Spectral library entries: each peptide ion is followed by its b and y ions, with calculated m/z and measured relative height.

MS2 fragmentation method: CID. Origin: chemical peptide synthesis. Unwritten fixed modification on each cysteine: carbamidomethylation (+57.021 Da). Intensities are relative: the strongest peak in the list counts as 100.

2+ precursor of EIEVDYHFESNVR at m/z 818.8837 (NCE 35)
- 243.134 = 2 b2
- 274.187 = 3 y2
- 372.177 = 10 b3
- 376.190 = 1 y6²⁺
- 388.230 = 5 y3
- 443.701 = 1 b7²⁺
- 444.720 = 9 y7²⁺
- 471.245 = 3 b4
- 475.262 = 33 y4
- 517.235 = 2 b8²⁺
- 526.251 = 28 y8²⁺
- 581.756 = 1 b9²⁺
- 583.765 = 20 y9²⁺
- 586.272 = 10 b5
- 604.305 = 42 y5
- 625.272 = 1 b10²⁺
- 633.299 = 53 y10²⁺
- 697.820 = 65 y11²⁺
- 749.335 = 9 b6
- 751.373 = 95 y6
- 754.362 = 24 y12²⁺
- 886.394 = 29 b7
- 888.432 = 100 y7
- 1033.463 = 19 b8
- 1051.496 = 73 y8
- 1162.505 = 18 b9
- 1166.522 = 76 y9
- 1249.537 = 3 b10
- 1265.591 = 21 y10
- 1363.580 = 4 b11
- 1394.634 = 11 y11
- 1462.649 = 7 b12
- 1507.718 = 1 y12

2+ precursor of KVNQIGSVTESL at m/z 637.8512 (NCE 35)
- 219.134 = 32 y2
- 228.171 = 2 b2
- 342.214 = 5 b3
- 348.177 = 10 y3
- 449.224 = 41 y4
- 464.267 = 2 b9²⁺
- 470.272 = 19 b4
- 528.788 = 17 b10²⁺
- 548.293 = 15 y5
- 572.304 = 84 b11²⁺
- 583.356 = 100 b5
- 692.346 = 75 y7
- 727.410 = 19 b7
- 805.430 = 27 y8
- 826.478 = 89 b8
- 927.526 = 34 b9
- 933.489 = 8 y9
- 1047.532 = 7 y10
- 1056.568 = 66 b10
- 1143.600 = 4 b11

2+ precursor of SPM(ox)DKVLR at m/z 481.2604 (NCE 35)
- 175.119 = 36 y1
- 185.092 = 5 b2
- 258.187 = 3 y4²⁺
- 288.128 = 18 b5²⁺
- 288.203 = 18 y2
- 315.700 = 6 y5²⁺
- 332.127 = 4 b3
- 387.271 = 40 y3
- 389.218 = 85 y6²⁺
- 394.205 = 5 b7²⁺
- 437.744 = 100 y7²⁺
- 447.154 = 39 b4
- 515.366 = 51 y4
- 575.249 = 14 b5
- 630.393 = 31 y5
- 674.318 = 15 b6
- 777.429 = 15 y6
- 787.402 = 33 b7
- 874.482 = 1 y7